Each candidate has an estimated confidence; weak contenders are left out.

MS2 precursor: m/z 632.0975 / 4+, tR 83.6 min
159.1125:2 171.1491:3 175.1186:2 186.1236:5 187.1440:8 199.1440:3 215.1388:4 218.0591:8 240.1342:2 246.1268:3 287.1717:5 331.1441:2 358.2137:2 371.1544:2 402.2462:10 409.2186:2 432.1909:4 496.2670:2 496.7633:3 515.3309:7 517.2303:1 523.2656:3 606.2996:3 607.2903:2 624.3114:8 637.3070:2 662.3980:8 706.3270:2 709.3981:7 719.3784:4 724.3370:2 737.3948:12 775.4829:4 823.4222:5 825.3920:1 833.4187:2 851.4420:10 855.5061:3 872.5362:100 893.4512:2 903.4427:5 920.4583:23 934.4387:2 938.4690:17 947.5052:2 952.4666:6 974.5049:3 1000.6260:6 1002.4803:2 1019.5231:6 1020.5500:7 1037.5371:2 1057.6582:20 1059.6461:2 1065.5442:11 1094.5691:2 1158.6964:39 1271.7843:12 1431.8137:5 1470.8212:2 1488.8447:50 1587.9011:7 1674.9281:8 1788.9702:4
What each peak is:
| m/z | ion |
|---|---|
| 175.1186 | y1 |
| 186.1236 | internal GK |
| 187.1440 | a2 |
| 215.1388 | b2 |
| 218.0591 | internal GC[Carbamidomethyl] |
| 287.1717 | internal TGK |
| 331.1441 | internal GC[Carbamidomethyl]I |
| 358.2137 | internal PLF |
| 402.2462 | y4 |
| 409.2186 | b4 |
| 432.1909 | internal GC[Carbamidomethyl]IT |
| 515.3309 | y5 |
| 606.2996 | b6-H2O |
| 607.2903 | b6-NH3 |
| 624.3114 | b6 |
| 662.3980 | y6 |
| 709.3981 | a7 |
| 719.3784 | b7-H2O |
| 737.3948 | b7 |
| 775.4829 | y7 |
| 833.4187 | b8-H2O |
| 851.4420 | b8 |
| 855.5061 | y8-NH3 |
| 872.5362 | y8 |
| 920.4583 | b9-H2O |
| 938.4690 | b9 |
| 1000.6260 | y9 |
| 1019.5231 | b10-H2O |
| 1037.5371 | b10 |
| 1057.6582 | y10 |
| 1094.5691 | b11 |
| 1158.6964 | y11 |
| 1271.7843 | y12 |
| 1431.8137 | y13 |
| 1470.8212 | y14-H2O |
| 1488.8447 | y14 |
| 1587.9011 | y15 |
| 1674.9281 | y16 |
| 1788.9702 | y17 |
Leading candidate: TLGHTNINSVGC[Carbamidomethyl]ITGKPLFLGGIR (prob. 99%)
Modified residues: carbamidomethylation on C12 | Chemical formula: C111H185N33O32S | Mass error: +1.0 ppm | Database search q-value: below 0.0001 | Protein match: Glutamate dehydrogenase (g.30546, A0A1B6F7Z4) | Position in protein: 228-251 | Neutral mass: 2524.361 Da | Order not shown by the fragments: T1-L2, G3-H4, T5-N6, G21-I23

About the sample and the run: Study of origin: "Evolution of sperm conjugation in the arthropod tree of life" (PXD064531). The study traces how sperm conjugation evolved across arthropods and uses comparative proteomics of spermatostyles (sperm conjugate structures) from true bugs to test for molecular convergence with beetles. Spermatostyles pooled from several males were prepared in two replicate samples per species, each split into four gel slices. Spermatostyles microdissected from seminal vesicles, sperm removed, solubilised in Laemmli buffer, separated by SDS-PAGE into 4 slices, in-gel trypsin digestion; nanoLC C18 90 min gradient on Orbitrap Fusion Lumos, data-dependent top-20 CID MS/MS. Conditions of this sample: organism: Cuerna striata; material: spermatostyles (pooled from several males); extract: SDS-PAGE gel slice, in-gel tryptic digest; fraction: gel slice 2. The peptides come from proteins digested with trypsin. Recorded on Orbitrap Fusion Lumos.